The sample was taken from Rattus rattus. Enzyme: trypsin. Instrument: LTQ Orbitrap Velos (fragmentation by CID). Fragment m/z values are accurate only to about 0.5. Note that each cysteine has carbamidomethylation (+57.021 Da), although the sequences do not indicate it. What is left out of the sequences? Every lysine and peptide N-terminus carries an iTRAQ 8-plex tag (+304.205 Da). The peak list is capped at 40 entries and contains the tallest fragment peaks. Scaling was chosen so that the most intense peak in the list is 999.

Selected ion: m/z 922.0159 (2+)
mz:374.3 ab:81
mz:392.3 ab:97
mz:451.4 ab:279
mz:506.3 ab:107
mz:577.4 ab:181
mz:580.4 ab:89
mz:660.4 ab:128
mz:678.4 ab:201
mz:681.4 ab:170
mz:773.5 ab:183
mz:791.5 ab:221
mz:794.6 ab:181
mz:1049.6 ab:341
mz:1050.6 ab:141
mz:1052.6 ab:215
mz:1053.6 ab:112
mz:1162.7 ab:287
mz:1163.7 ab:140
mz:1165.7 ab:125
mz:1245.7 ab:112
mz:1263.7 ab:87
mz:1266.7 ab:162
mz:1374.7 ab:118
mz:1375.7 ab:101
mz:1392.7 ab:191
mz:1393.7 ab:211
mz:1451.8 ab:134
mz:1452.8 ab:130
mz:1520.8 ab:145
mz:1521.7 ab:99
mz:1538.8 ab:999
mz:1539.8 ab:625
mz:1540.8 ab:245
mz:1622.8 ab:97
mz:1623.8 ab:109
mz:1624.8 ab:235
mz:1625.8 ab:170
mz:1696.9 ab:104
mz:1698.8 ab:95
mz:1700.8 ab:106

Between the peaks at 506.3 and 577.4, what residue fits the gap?
gap=71.1; residue=alanine (A); residue mass=71.0

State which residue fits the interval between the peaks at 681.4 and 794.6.
A gap of 113.2 fits leucine or isoleucine (L/I), residue mass 113.1.

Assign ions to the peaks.
392.3 b1, 451.4 y1, 506.3 b3, 577.4 b4, 580.4 y2, 660.4 b5-H2O, 678.4 b5, 681.4 y3, 773.5 b6-H2O, 791.5 b6, 794.6 y4, 1049.6 b8, 1050.6 b8 isotope, 1052.6 y6, 1053.6 y6 isotope, 1162.7 b9, 1163.7 b9 isotope, 1165.7 y7, 1245.7 b10-H2O, 1263.7 b10, 1266.7 y8, 1374.7 b11-H2O, 1375.7 b11-H2O isotope, 1392.7 b11, 1451.8 y11, 1452.8 y11 isotope

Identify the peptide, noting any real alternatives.
- SGGATIEELTEK - 0.99

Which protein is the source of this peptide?
Protein SON (Son, F1MAQ7, Rattus norvegicus), residues 2117 to 2128.